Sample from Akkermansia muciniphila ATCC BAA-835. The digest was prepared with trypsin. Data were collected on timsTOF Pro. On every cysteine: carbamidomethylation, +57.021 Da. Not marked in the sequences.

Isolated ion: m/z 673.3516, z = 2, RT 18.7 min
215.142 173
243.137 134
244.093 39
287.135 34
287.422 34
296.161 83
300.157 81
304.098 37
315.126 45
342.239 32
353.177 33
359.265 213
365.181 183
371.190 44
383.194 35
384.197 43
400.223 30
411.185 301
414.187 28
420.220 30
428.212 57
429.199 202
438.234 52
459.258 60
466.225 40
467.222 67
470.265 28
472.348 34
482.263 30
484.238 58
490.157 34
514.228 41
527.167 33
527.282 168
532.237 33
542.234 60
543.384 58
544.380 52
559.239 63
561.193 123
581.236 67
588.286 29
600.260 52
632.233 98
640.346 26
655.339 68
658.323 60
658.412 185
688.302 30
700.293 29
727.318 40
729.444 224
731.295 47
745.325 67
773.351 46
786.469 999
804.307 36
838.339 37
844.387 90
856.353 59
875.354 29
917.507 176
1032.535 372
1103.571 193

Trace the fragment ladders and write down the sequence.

The 2+ precursor at m/z 673.3516 corresponds to a neutral mass of 1344.689 Da.

y ladder from the C-terminus, baseline water + proton = 19.018:
y(n) 359.265: +340.247 = a gap, left open
y(n) 472.348: +113.083 = L/I
y(n) 543.384: +71.036 = A
y(n) 658.412: +115.028 = D
y(n) 729.444: +71.032 = A
y(n) 786.469: +57.025 = G
y(n) 917.507: +131.038 = M
y(n) 1032.535: +115.028 = D
y(n) 1103.571: +71.036 = A
From the final y ion to the full peptide (MH+): 242.12 = a gap that could be E + L/I, or K + N

In the b series, reading runs from the N-terminus and begins at a proton (1.007):
b2 243.137: +242.130 = a gap that could be E + L/I, or K + N
b(n) 429.199: +186.062 = a gap that could be W, or A + D, or E + G
b(n) 688.302: +259.103 = a gap that could be C(+57.02) + V, or M + Q

Putting the steps together: <gap 242.130>ADMGADAL<gap 340.247>. This is not a full sequence. Any L could be I.

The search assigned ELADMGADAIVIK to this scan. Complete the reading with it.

The gap of 242.130 is EL, calculated 242.127.
The gap of 340.247 is VIK, calculated 340.247.
The peptide's calculated mass is 1344.696 Da.

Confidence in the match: very strong
Peak labels: 359.265 [y3]; 472.348 [y4]; 543.384 [y5]; 658.412 [y6]; 729.444 [y7]; 786.469 [y8]; 917.507 [y9]; 459.258 [y9(2+)]; 1032.535 [y10]; 1103.571 [y11]; 243.137 [b2]; 429.199 [b4]; 688.302 [b7]; 342.239 [y3-NH3]; 296.161 [b3-H2O]; 411.185 [b4-H2O]; 856.353 [b9-H2O]; 244.093 [int(GAD)]; 304.098 [int(DMG)]; 315.126 [int(GADA)]; 371.190 [int(ADAI)]